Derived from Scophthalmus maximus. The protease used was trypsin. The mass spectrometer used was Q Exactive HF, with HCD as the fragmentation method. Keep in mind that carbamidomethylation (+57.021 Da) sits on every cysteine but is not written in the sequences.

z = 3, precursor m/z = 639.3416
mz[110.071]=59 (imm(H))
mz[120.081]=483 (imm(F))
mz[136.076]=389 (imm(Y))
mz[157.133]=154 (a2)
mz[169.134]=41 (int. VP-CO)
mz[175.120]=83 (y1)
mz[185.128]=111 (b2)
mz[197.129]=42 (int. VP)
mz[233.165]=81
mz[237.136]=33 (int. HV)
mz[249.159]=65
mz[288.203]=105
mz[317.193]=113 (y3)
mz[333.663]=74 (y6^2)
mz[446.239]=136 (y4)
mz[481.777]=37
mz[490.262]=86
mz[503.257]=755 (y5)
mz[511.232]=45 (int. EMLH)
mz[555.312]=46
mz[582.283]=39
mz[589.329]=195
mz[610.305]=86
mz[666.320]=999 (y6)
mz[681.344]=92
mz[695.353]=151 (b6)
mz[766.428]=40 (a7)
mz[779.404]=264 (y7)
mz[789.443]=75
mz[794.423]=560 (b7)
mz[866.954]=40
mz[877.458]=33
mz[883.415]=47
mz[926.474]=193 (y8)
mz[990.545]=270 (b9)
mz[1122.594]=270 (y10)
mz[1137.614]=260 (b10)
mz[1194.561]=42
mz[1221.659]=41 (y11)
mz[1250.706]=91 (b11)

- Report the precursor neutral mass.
  Applying (m/z − 1.00728) × 3 yields 1915.003 Da.

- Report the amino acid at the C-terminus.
  It is arginine (R).

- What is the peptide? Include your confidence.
  LAEMLHVPVFLYGEAAR 99%

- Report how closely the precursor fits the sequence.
  The error is +0.2 ppm relative to the theoretical m/z of 639.3415.

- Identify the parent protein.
  Formimidoyltransferase-cyclodeaminase (SMAX5B_002140, A0A2U9AUW6), residues 115 to 131 (not unique: other genes encoding it, 2).